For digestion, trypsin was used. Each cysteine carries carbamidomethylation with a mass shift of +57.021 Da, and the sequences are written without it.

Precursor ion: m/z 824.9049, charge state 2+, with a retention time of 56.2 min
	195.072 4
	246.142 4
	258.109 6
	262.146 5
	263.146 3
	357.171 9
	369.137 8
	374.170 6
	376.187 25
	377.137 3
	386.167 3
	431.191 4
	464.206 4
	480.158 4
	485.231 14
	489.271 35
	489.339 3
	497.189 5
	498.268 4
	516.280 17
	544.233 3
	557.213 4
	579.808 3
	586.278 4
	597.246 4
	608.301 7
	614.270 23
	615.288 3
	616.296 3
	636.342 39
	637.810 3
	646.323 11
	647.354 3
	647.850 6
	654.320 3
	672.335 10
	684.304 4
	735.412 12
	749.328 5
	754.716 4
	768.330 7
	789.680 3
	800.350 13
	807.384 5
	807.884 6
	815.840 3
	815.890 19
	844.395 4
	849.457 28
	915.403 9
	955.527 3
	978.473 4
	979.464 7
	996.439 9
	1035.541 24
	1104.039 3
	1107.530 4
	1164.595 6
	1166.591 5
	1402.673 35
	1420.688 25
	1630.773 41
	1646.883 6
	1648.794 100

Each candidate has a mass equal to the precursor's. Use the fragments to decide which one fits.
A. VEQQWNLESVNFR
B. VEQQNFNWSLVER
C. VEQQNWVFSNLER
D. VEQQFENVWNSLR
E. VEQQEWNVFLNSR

E fits best. b and y ion matches: 5 for A, 4 for B, 4 for C, 5 for D and 13 for E.

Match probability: 0.99
Annotation: y2 at 262.146; b3 at 357.171; y3 at 376.187; int EQQ at 386.167; b4 at 485.231; y4 at 489.271; a5 at 586.278; b5-NH3 at 597.246; b5 at 614.270; y5 at 636.342; y10-H2O²⁺ at 637.810; y6 at 735.412; b6 at 800.350; parent-H2O²⁺ at 815.890; y7 at 849.457; b8-NH3 at 996.439; y8 at 1035.541; y9 at 1164.595; y11-H2O at 1402.673; y11 at 1420.688; parent at 1648.794